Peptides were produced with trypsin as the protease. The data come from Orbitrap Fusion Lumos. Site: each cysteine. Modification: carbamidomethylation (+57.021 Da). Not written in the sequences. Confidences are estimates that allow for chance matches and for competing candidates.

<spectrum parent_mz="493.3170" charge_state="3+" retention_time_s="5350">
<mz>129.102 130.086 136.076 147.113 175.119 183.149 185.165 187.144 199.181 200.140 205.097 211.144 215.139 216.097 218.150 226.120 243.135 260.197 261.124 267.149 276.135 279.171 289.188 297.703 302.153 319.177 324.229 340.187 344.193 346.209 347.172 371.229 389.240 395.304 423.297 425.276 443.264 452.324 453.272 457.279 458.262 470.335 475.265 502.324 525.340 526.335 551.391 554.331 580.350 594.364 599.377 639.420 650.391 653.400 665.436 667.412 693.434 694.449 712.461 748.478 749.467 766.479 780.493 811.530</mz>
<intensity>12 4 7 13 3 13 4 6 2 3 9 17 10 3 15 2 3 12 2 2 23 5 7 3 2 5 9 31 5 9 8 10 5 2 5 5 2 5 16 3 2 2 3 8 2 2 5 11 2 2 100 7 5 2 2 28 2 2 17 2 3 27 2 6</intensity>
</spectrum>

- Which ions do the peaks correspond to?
  y(1) +K 147.113, y(2) +L 260.197, y(3) +E 389.240, y(4) +L 502.324, y(5) +P 599.377, y(6) +L 712.461, y(7) +V 811.530, b(2) +TN 216.097, b(3) +K 344.193, b(5) +PL 554.331, b(6) +L 667.412, b(7) +V 766.479, y(1)-H2O 129.102, y(1)-NH3 130.086, y(3)-H2O 371.229, y(6)-H2O 694.449, b(6)-NH3 650.391, b(7)-H2O 748.478, a(5) 526.335, a(6) 639.420, PL-CO internal 183.149, PL internal 211.144, LE-CO internal 215.139, LE internal 243.135, PLL internal 324.229, PLE internal 340.187, PLLV internal 423.297, KPLL internal 452.324, LPLE internal 453.272

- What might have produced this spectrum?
  TNKPLLVLPLELK
Confidence in the match: 99%

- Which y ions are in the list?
  y1, y2, y3, y4, y5, y6 and y7.

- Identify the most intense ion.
  For m/z 599.377, the assignment is y(5): the last 5 residues (PLELK), charge 1+.

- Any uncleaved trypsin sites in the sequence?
  Count: 0.

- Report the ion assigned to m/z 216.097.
  At m/z 216.097: b(2), corresponding to the first 2 residues (TN), charge 1+.